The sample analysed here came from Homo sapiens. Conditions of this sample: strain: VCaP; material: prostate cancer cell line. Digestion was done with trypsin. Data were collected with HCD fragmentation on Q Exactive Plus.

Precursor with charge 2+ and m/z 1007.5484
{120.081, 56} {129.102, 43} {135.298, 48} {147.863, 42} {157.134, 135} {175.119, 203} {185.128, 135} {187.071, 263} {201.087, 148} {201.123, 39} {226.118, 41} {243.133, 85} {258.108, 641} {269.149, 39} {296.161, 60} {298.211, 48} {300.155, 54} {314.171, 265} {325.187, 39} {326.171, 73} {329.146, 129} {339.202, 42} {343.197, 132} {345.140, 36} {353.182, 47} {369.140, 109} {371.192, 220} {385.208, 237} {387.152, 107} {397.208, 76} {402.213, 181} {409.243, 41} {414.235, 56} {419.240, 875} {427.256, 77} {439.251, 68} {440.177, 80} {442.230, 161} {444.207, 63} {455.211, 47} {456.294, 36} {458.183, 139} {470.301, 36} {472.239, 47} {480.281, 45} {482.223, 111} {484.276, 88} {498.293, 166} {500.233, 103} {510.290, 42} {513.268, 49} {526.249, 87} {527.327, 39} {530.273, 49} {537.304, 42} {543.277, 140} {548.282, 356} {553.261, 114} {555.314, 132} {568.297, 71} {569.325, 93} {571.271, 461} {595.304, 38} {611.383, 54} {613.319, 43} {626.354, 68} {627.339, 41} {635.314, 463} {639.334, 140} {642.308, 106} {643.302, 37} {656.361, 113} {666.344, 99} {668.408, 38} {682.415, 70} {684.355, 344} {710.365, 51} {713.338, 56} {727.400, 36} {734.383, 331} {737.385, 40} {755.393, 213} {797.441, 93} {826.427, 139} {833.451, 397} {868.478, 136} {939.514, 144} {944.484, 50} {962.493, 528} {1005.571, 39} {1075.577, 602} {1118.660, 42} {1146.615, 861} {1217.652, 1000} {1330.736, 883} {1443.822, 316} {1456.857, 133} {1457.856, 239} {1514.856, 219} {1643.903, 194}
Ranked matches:
  GEAIEAILAALEVVSEPFR 99%
PTMs: none
Elemental formula: C91H148N22O29
Calculated monoisotopic mass: 2013.0783 Da
Precursor mass error: +2.0 ppm
Explained intensity: 74%
Bond coverage: 16 of 18
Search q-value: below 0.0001
Source protein: 26S proteasome non-ATPase regulatory subunit 2 (PSMD2, Q13200)
Protein positions: 570-588
Species: Homo sapiens
Order taken from the database: G1-E2, P17-F18
Peaks accounted for:
120.081: Imm-F
157.134: internal AI-CO
175.119: y1
185.128: internal AI
187.071: b2
201.087: internal EA
243.133: internal IE
258.108: b3
296.161: internal EAI-H2O
298.211: internal AIL
314.171: internal EAI
343.197: a4
353.182: b4-H2O
371.192: b4
385.208: internal AIEA
402.213: y3-NH3
419.240: y3
427.256: internal IEAI
472.239: a5
482.223: b5-H2O
500.233: b5
530.273: y4-H2O
543.277: a6
548.282: y4
553.261: b6-H2O
571.271: b6
635.314: y5
656.361: a7
666.344: b7-H2O
684.355: b7
734.383: y6
797.441: b8
833.451: y7
868.478: b9
939.514: b10
944.484: y8-H2O
962.493: y8
1075.577: y9
1146.615: y10
1217.652: y11
1330.736: y12
1443.822: y13
1514.856: y14
1643.903: y15
Likely interfering peptide: VTENIPQIISFIEGIIAR [z=2] - b2 201.123, b4 444.207, y9 1005.571, y10 1118.660, y13 1456.857